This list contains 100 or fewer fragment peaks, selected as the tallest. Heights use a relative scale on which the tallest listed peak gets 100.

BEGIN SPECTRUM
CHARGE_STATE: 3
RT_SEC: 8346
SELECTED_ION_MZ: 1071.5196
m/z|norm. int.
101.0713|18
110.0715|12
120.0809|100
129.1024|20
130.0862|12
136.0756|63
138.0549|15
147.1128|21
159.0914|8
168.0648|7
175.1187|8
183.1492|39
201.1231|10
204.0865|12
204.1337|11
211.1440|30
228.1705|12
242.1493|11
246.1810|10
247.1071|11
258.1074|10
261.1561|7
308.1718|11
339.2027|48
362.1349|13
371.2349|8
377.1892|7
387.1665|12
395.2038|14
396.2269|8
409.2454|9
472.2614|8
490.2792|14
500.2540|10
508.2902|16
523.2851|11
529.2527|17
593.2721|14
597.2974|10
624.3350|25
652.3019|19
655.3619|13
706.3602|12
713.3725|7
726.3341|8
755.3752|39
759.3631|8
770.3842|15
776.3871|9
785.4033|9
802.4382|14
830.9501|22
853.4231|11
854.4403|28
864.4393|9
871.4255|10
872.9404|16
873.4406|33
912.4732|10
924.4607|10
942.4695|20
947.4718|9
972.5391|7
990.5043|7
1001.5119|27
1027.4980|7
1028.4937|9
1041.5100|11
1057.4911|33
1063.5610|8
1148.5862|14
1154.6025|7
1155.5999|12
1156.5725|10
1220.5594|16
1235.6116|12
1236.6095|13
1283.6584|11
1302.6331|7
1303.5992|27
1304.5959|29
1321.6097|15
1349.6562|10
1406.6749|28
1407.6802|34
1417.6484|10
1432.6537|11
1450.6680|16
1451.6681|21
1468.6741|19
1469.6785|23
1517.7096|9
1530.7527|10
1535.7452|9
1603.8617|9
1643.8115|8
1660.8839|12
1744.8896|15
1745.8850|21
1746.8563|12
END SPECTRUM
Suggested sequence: LGHSIFDTADYTFPLQGNSFFVMTNYVK
Posterior probability: 99%
Modified residues: none | Theoretical neutral mass: 3211.5325 Da | Bond coverage: 23 of 27 | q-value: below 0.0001 | From protein: P2X purinoceptor 7 (P2rx7, Q9Z1M0) | Position in protein: 83-110 | Protein's organism: Mus musculus | Stretches of unproven order: L1-H3, P14-Q16
Fragment ions: 101.0713: immonium Q, 110.0715: immonium H, 120.0809: immonium F, 129.1024: y1-H2O, 130.0862: y1-NH3, 136.0756: immonium Y, 147.1128: y1, 183.1492: int(PL-CO), 201.1231: int(SI), 211.1440: int(PL), 228.1705: y2-H2O, 242.1493: int(LQ), 246.1810: y2, 308.1718: b3, 339.2027: int(PLQ), 377.1892: b4-H2O, 395.2038: b4, 396.2269: int(PLQG), 409.2454: y3, 490.2792: b5-H2O, 508.2902: b5, 523.2851: y4, 529.2527: b10++, 597.2974: int(PLQGNS), 624.3350: y5, 652.3019: b12-H2O++, 655.3619: b6, 755.3752: y6, 759.3631: y13-NH3++, 770.3842: b7, 853.4231: b8-H2O, 854.4403: y7, 871.4255: b8, 872.9404: y15++, 873.4406: y15++ iso1, 924.4607: b9-H2O, 942.4695: b9, 1001.5119: y8, 1057.4911: b10, 1148.5862: y9, 1220.5594: b11, 1235.6116: y10, 1236.6095: y10 iso1, 1303.5992: b12-H2O, 1304.5959: b12-H2O iso1, 1321.6097: b12, 1349.6562: y11, 1406.6749: y12, 1407.6802: y12 iso1, 1450.6680: b13-H2O, 1451.6681: b13-H2O iso1, 1468.6741: b13, 1469.6785: b13 iso1, 1517.7096: y13-NH3

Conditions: Source organism: Mus musculus. Sample details: genotype: wild type; material: lung; extract: integral membrane fraction (carbonate-extracted); time: adult. Proteins were cut into peptides with trypsin.